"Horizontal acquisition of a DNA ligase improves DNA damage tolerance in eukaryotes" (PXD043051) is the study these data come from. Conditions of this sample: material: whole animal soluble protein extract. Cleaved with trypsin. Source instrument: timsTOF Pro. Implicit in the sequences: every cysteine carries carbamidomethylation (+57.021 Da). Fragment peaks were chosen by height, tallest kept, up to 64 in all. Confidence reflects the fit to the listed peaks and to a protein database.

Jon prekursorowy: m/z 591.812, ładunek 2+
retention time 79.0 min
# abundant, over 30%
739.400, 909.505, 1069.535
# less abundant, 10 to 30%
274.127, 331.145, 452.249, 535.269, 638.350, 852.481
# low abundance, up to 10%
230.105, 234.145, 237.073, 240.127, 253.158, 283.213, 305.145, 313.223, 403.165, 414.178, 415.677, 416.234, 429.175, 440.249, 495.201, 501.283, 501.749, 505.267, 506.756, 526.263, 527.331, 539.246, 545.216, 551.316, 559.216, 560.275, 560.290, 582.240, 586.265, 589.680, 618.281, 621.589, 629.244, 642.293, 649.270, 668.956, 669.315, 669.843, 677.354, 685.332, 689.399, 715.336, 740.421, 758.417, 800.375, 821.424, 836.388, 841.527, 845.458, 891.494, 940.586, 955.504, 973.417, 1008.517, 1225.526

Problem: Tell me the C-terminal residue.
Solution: Lysine [K].

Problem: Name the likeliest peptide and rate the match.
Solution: {"ICGITSVAFSK": "99%"}

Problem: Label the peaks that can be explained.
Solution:
  234.145 y2+
  452.249 y4+
  551.316 y5+
  638.350 y6+
  739.400 y7+
  852.481 y8+
  909.505 y9+
  1069.535 y10+
  535.269 y10++
  331.145 b3+
  891.494 y9-H2O+
  526.263 y10-H2O++

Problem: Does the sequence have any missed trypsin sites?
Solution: No missed cleavages.

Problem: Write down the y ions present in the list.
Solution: y2, y4, y5, y6, y7, y8, y9 and y10.